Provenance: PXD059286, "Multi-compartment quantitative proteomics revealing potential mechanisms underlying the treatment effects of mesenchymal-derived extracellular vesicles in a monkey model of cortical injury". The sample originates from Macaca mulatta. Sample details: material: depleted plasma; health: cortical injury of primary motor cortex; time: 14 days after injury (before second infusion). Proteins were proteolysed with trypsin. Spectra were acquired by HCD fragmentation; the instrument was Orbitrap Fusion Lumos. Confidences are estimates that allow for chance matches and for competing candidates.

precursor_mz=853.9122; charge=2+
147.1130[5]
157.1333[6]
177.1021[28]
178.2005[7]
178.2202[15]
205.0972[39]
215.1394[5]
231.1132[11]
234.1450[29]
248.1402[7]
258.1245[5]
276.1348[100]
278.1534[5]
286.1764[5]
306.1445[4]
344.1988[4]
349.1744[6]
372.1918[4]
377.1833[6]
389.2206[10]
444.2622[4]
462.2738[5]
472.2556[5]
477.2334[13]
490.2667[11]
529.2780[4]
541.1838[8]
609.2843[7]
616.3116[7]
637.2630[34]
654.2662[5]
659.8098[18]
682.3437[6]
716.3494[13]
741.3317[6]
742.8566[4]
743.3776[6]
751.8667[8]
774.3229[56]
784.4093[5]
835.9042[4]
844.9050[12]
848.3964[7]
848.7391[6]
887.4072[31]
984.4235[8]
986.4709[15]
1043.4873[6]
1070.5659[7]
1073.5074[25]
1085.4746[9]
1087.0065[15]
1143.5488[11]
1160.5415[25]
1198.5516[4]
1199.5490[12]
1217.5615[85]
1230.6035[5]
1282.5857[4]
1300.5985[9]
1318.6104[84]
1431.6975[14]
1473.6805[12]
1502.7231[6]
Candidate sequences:
- GFALTGSSVIHC(cam)GADSK | firm, 99%
Molecular formula: C72H115N21O25S | Matched intensity: 81% | Backbone bonds with an ion: 14 of 16 | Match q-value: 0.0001 | Protein: C4b-binding protein alpha chain (C4BPA, F6RNZ2) | Neutral mass: 1705.810 Da | Stretches of unproven order: G1-F2, G13-A14
Ions assigned:
mz,ion
147.11,y1
177.10,a2
205.10,b2
215.14,int. LT
234.15,y2
248.14,a3
258.12,b3-H2O
276.13,b3
286.18,int. ALT
349.17,y3
389.22,b4
462.27,a5
472.26,b5-H2O
477.23,y5
490.27,b5
529.28,b6-H2O
609.28,y12^2+
616.31,b7-H2O
637.26,y6
659.81,y13^2+
716.35,y14^2+
742.86,y15-H2O^2+
751.87,y15^2+
774.32,y7
844.91,precursor-H2O^2+
887.41,y8
986.47,y9
1070.57,b11
1073.51,y10
1160.54,y11
1199.55,y12-H2O
1217.56,y12
1230.60,b12
1300.60,y13-H2O
1318.61,y13
1431.70,y14
1473.68,b15
1502.72,y15